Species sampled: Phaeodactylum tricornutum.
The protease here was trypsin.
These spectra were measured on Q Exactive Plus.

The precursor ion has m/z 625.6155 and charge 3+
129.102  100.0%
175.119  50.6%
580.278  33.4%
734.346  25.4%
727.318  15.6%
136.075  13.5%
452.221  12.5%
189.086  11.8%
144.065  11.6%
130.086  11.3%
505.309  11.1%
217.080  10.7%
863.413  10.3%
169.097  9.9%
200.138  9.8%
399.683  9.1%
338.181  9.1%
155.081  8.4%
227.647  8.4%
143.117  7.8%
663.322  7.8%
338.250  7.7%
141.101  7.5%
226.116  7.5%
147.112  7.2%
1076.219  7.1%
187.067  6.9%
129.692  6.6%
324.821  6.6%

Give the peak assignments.
  136.075 Y immonium
  175.119 y1
  200.138 b2
  338.181 y2
  399.683 y6^2
  452.221 y3
  580.278 y4
  663.322 y5-64
  727.318 y5

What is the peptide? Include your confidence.
AKQQFTDEEAM[Oxidation]QNYR
Match probability: 99%

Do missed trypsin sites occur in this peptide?
Missed after K2; count 1.

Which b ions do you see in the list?
b2.

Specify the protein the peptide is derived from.
glutamate synthase (ferredoxin) (GltX, B7GAZ5), residues 790 to 804.

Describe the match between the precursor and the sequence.
The error is -1.0 ppm relative to the theoretical m/z of 625.6161.